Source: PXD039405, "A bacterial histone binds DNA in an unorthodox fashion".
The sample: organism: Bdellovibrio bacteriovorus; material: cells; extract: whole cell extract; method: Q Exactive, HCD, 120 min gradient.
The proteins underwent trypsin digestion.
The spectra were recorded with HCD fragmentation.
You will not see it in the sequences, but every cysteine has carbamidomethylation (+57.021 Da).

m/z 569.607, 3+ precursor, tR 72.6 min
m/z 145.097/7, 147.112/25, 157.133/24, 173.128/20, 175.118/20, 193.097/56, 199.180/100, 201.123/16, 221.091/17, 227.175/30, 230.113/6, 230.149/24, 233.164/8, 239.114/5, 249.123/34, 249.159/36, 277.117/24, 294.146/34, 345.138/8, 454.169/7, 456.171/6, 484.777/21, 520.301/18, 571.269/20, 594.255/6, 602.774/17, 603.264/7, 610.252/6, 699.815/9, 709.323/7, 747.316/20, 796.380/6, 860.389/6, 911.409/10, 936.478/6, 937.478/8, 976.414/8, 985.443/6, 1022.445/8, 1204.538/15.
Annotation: 147.112 is y1 +K; 294.146 is y2 +M(ox); 610.252 is y5 +NSD; 747.316 is y6 +H; 860.389 is y7 +L; 1204.538 is y10 +TQD; 602.774 is y10++; 227.175 is b2 +II; 230.149 is y2-CH4SO; 277.117 is y2-NH3; 594.255 is y10-NH3++; 199.180 is a2; 345.138 is int TQD; 454.169 is int HNSD
Interpretation: IIFETQDLHNSDM(ox)K (0.99)
Elemental formula: C73H115N19O26S
Calculated mass: 1705.7981 Da
Explained intensity: 45%
Bond coverage: 7 of 13
Taxon: Bdellovibrio bacteriovorus
Measured neutral mass: 1705.799 Da